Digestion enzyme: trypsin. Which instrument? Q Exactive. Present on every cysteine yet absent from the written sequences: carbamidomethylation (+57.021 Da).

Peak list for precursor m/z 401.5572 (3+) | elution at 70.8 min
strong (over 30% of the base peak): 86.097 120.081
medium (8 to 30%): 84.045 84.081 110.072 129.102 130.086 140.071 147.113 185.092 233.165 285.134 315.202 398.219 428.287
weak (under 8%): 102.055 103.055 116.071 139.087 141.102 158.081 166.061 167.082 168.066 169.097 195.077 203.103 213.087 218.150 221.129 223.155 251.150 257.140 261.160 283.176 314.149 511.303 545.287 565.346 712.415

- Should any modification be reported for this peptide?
  No modification to report.

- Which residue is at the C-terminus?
  Lysine, i.e. K.

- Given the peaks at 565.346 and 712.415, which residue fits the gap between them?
  The interval measures 147.069 and matches phenylalanine (F), residue mass 147.068.

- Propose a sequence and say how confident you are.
  ETFLFHIPAK (99%)

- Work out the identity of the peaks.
  immonium E-H2O 84.05, immonium K-NH3 84.08, immonium L/I 86.10, a1 102.06, immonium H 110.07, immonium F 120.08, y1-H2O 129.10, y1-NH3 130.09, int PA-CO 141.10, y1 147.11, int PA 169.10, a2 203.10, b2-H2O 213.09, y2 218.15, int HI-CO 223.16, int FL-CO 233.17, int HI 251.15, int FH-CO 257.14, int FL 261.16, y5 2+ 283.18, int FH 285.13, y3 315.20, int LFH 398.22, y4 428.29, int LFHI 511.30, int FLFH 545.29, y5 565.35, y6 712.42

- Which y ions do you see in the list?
  y1, y2, y3, y4, y5 and y6.

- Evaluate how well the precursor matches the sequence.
  That is an error of +0.2 ppm, since the calculated m/z is 401.5571.